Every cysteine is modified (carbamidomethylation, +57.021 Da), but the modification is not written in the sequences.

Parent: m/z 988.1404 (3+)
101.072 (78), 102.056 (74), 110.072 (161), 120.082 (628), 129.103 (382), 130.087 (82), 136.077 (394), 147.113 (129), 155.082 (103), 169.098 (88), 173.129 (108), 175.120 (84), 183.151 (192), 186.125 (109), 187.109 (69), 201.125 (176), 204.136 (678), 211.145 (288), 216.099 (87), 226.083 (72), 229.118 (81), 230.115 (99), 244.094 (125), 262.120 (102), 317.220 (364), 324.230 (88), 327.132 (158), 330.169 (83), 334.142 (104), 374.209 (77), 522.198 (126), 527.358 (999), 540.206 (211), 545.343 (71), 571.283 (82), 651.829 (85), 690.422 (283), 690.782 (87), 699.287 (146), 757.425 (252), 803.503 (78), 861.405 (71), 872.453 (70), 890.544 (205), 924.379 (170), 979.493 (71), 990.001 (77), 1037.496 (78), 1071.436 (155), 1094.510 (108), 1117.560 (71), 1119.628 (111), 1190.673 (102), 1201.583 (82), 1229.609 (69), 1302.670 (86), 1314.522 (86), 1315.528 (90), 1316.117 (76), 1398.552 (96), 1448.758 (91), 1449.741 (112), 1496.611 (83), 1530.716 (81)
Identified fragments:
Imm-Q: 101.07
a1+: 102.06
Imm-H: 110.07
Imm-F: 120.08
y1-H2O+: 129.10
y1-NH3+: 130.09
Imm-Y: 136.08
y1+: 147.11
TV-CO internal: 173.13
PL-CO internal: 183.15
y2-H2O+: 186.13
y2-NH3+: 187.11
TV internal: 201.13
y2+: 204.14
PL internal: 211.15
QS internal: 216.10
NE-H2O internal: 226.08
VE internal: 229.12
TQ internal: 230.12
NE internal: 244.09
FN internal: 262.12
y3+: 317.22
PLI internal: 324.23
ETV internal: 330.17
LYP internal: 374.21
b5-H2O+: 522.20
y5+: 527.36
b5+: 540.21
y6+: 690.42
b13-H2O++: 699.29
y7+: 803.50
y8+: 890.54
b9+: 924.38
b10+: 1071.44
y10+: 1119.63
y11+: 1190.67
y12-NH3+: 1302.67
b12+: 1314.52
b12+ iso1: 1315.53
b13-NH3+: 1398.55
y13+: 1448.76
b14-H2O+: 1496.61
First choice: EN(+0.98)GHTPSEAFNETVEEATQSLYPLIGK
P(correct): 40%
Other possibilities: n/a
Precursor neutral mass: 2961.399 Da

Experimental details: The sample analysed here came from Candida albicans. Digestion enzyme: trypsin. Note that the data were acquired on LTQ Orbitrap Elite with HCD fragmentation.